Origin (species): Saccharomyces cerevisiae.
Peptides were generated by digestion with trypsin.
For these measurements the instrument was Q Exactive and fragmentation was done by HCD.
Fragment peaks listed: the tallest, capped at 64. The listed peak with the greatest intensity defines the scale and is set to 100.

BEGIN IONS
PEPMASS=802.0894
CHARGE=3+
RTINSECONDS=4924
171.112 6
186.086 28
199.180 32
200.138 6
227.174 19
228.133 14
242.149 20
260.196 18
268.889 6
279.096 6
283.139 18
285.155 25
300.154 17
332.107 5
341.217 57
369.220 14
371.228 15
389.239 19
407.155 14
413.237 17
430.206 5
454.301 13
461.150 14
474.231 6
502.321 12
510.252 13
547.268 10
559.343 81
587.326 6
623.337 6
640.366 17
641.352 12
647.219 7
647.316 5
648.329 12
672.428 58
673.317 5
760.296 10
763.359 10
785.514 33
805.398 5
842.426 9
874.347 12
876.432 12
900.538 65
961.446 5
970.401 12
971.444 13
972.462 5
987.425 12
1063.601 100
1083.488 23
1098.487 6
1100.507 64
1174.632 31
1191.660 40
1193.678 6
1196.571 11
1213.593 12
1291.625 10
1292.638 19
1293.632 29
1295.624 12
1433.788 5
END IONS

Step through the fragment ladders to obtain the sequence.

The precursor, m/z 802.0894 with charge state 3+, has neutral mass 2403.246 Da.

y series, C-terminal end first, starting from the mass of water plus a proton (19.018):
y2 260.196: +241.178 = perhaps K + L/I (order unknown)
y3 389.239: +129.043 = E
y4 502.321: +113.082 = L/I
y5 559.343: +57.022 = G
y6 672.428: +113.085 = L/I
y7 785.514: +113.086 = L/I
y8 900.538: +115.024 = D
y9 1063.601: +163.063 = Y
y10 1191.660: +128.059 = Q
y12 1433.788: +242.128 = perhaps E + L/I, or K + N (order unknown)
What is left from the last y ion to MH+: 970.47 = residues left unassigned

b series from the N-terminal end, starting value H+ (1.007):
b2 227.174: +226.167 = possibly L/I + L/I
b3 341.217: +114.043 = N
b4 454.301: +113.084 = L/I
b? 640.366: +186.065 = perhaps W, or A + D, or E + G (order unknown)
b? 842.426: +202.060 = perhaps A + M, or C + V, or D + S (order unknown)
b? 1100.507: +258.081 = possibly E + E
b? 1213.593: +113.086 = L/I

From b 842.426, y 1433.788 and the neutral mass: 129.05 = E
From b 1100.507, y 1433.788 and the neutral mass: 129.03 = E

From these steps alone: <226.167>NL<186.065><202.060>EELQYDLLGLE<241.178>. Leu and Ile weigh the same, so both are written L.

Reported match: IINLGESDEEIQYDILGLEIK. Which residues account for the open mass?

II accounts for the 226.167 gap (calc. 226.168).
GE accounts for the 186.065 gap (calc. 186.064).
SD accounts for the 202.060 gap (calc. 202.059).
IK accounts for the 241.178 gap (calc. 241.179).
Its calculated mass is 2403.242 Da, and the precursor gives 2403.246.

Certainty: almost certain
Interpreted peaks:
260.196	y2
389.239	y3
502.321	y4
559.343	y5
672.428	y6
785.514	y7
900.538	y8
1063.601	y9
1191.660	y10
1433.788	y12
227.174	b2
341.217	b3
454.301	b4
640.366	b6
842.426	b8
1100.507	b10
1213.593	b11
371.228	y3-H2O
1174.632	y10-NH3
587.326	y10-H2O++
623.337	b6-NH3
1083.488	b10-NH3
1196.571	b11-NH3
199.180	a2
171.112	int LG
200.138	int IN-CO
228.133	int IN
242.149	int IQ
279.096	int YD
300.154	int LGE
332.107	int ESD
407.155	int QYD
413.237	int LGLE
461.150	int ESDE
Probable co-eluting peptide: ANVISYFGDLLIHADDLPSDTK/3 at m/z 802.07, with b2 186.086, b3 285.155, y5 547.268, b6 648.329, y9 961.446